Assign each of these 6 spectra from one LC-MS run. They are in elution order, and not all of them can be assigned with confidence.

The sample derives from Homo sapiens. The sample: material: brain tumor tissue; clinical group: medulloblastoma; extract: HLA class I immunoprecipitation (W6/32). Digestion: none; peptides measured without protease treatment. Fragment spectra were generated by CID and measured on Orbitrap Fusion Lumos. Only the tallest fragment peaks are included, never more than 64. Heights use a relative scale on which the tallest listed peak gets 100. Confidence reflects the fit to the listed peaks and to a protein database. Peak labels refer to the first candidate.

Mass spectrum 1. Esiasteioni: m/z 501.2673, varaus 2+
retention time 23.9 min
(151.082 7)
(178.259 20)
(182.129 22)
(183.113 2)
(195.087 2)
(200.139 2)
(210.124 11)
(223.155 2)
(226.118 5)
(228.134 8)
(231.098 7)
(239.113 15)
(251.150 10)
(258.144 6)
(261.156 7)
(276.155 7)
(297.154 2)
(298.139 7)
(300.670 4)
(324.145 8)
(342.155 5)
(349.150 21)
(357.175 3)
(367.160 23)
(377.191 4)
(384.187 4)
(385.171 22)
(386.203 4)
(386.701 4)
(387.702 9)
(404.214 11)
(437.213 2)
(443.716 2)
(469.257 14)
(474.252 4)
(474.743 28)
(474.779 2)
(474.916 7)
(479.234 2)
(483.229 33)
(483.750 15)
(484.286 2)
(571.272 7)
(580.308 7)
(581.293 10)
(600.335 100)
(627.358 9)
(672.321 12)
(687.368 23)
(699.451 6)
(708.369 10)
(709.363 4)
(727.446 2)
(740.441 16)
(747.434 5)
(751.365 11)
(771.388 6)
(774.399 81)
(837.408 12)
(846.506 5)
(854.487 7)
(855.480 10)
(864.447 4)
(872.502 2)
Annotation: y2+ (276.155), y3+ (404.214), y5+ (600.335), y5++ (300.670), y6+ (687.368), y7+ (774.399), y7++ (387.702), b2+ (228.134), y2-H2O+ (258.144), y3-H2O+ (386.203), b2-H2O+ (210.124), b3-H2O+ (297.154), b3-NH3+ (298.139), b4-H2O+ (384.187), b4-NH3+ (385.171), b6-H2O+ (580.308), b6-NH3+ (581.293), b7-H2O+ (708.369), b8-H2O+ (837.408), a2+ (200.139), internal-VQE (357.175)
Peptide candidates:
1. QVSSPVQEK - probable, 95%
Chemical formula: C42H72N12O16; Mass error: +1.1 ppm; Protein: PALM2-AKAP2 fusion protein (PALM2AKAP2, Q9Y2D5); Location: 859-867

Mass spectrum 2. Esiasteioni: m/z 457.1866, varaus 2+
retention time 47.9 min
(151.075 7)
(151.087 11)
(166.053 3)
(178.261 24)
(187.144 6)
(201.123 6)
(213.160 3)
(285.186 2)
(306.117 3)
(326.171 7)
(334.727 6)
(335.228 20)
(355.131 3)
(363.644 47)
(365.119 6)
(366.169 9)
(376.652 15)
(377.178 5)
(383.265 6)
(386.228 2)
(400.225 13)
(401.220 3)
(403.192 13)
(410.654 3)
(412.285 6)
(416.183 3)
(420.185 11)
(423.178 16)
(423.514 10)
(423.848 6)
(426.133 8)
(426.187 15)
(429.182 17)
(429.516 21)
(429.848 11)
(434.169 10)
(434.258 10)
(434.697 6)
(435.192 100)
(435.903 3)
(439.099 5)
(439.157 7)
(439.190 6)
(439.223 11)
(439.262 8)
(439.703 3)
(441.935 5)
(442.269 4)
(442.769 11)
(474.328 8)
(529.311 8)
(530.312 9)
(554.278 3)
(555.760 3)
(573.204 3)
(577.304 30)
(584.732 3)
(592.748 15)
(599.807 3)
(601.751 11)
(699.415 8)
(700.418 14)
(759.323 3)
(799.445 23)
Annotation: no ion series assigned
Peptide candidates: unidentified

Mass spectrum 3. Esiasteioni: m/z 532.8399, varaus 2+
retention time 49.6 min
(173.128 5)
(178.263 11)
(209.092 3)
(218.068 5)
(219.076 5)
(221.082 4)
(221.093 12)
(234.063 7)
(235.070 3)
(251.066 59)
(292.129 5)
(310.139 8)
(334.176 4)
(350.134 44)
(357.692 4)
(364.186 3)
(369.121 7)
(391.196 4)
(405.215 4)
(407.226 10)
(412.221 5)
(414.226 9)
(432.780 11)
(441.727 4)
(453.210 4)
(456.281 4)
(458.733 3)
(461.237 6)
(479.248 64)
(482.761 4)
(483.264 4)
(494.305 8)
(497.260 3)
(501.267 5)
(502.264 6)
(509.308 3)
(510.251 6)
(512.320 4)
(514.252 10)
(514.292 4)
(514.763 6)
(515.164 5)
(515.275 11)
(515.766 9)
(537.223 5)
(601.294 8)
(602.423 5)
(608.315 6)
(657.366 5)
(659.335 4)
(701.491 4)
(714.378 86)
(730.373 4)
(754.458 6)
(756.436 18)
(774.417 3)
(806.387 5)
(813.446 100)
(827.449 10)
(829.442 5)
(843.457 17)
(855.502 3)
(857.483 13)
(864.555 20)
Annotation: no ion series assigned
Peptide candidates: none found

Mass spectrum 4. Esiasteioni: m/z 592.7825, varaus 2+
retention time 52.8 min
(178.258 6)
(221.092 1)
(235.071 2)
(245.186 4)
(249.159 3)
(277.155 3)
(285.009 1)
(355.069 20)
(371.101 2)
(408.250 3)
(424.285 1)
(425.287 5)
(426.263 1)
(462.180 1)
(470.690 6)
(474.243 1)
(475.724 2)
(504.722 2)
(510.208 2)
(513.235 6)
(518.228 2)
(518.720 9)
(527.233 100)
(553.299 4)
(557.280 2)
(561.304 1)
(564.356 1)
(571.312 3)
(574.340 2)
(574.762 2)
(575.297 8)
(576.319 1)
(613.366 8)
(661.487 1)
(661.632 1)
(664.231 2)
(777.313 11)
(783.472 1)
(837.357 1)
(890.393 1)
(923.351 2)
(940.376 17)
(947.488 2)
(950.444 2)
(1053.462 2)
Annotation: no ion series assigned
Peptide candidates: unidentified

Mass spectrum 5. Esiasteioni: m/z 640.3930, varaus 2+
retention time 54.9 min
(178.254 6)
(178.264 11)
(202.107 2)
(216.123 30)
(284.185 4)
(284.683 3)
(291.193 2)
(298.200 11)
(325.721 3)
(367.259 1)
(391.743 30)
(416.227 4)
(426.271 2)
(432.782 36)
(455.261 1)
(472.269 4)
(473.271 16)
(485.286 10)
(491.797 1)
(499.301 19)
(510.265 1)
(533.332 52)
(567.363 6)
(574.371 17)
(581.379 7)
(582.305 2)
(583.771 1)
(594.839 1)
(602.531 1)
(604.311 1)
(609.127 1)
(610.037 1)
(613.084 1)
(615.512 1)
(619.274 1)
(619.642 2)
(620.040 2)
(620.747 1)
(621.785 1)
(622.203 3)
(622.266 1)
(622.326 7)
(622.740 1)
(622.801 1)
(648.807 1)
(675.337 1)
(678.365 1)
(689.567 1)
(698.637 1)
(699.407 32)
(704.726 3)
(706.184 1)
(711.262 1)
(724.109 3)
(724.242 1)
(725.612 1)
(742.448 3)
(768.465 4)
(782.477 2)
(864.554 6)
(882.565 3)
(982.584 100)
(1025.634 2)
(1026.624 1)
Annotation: no ion series assigned
Peptide candidates: no reliable match

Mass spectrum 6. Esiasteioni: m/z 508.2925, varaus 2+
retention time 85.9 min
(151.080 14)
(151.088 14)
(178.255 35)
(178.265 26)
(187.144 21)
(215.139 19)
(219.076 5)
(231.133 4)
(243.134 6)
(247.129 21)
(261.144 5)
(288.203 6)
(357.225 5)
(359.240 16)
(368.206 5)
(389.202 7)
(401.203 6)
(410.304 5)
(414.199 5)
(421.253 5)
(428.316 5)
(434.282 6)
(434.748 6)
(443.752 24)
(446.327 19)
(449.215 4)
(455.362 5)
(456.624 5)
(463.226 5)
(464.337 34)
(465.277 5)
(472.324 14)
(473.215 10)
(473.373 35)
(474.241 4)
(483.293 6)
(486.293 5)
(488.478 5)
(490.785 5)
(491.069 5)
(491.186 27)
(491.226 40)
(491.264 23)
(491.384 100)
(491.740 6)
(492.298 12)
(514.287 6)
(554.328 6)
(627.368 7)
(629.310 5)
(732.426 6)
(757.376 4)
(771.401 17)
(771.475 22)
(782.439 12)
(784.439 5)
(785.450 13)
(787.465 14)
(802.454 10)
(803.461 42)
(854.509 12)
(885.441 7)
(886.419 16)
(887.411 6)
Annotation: y2+ (288.203), y3+ (359.240), y4+ (472.324), b2+ (215.139), a2+ (187.144)
Peptide candidates:
1. TIEEALARL - favoured, 70%